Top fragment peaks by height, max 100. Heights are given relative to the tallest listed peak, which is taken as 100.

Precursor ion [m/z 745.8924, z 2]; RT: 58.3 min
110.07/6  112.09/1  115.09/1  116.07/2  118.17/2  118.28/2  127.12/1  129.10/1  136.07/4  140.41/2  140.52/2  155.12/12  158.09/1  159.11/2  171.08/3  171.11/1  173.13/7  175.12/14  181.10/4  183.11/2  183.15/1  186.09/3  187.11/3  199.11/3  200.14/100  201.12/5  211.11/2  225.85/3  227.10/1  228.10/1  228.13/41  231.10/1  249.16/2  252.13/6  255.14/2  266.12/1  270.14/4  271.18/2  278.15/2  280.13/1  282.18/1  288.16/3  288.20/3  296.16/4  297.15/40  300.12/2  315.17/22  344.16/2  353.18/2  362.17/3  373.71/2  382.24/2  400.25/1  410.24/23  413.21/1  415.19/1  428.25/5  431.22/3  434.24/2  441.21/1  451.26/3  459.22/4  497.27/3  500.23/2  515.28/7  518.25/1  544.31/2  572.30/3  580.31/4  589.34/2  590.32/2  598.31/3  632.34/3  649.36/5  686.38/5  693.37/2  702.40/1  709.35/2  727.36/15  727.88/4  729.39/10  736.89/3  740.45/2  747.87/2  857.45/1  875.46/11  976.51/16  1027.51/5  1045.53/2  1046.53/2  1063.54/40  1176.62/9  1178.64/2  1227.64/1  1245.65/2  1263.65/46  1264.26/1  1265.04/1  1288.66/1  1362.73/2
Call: (cam)-AVSISTEPPTYLR, 0.75; else something unlisted, 0.25
Observed mass: 1489.770 Da
Annotation:
112.09  imm. R-NH3
136.07  imm. Y
158.09  y1-NH3
159.11  int(VS-CO)
171.11  int(PT-CO)
173.13  int(SI-CO)
175.12  y1
181.10  int(PT-H2O)
183.11  int(SI-H2O)
187.11  int(VS)
199.11  int(PT)
200.14  a2
201.12  int(SI)
227.10  int(EP)
228.13  b2
231.10  int(TE)
271.18  y2-NH3
278.15  int(PPT-H2O)
296.16  int(PPT)
297.15  b3-H2O
315.17  b3
344.16  int(PTY-H2O)
362.17  int(PTY)
373.71  y6++
400.25  a4
410.24  b4-H2O
428.25  b4
434.24  y3-NH3
451.26  y3
459.22  int(PPTY)
497.27  b5-H2O
515.28  b5
572.30  int(PPTYL)
598.31  b6-H2O
649.36  y5
727.36  b7-H2O
729.39  y6-NH3
736.89  prec-H2O++
857.45  y7-H2O
875.46  y7
976.51  y8
1045.53  y9-H2O
1046.53  y9-H2O iso1
1063.54  y9
1176.62  y10
1245.65  y11-H2O
1263.65  y11
1362.73  y12

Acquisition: The sample is from Homo sapiens. Recorded for this sample: strain: Expi293F; material: purified recombinant PBAF complex bound to acetylated nucleosome; treatment: DSS cross-linking with ADP-BeF3. Peptides were generated by digestion with trypsin. The fragmentation method was HCD, and the measurements were made on Q Exactive.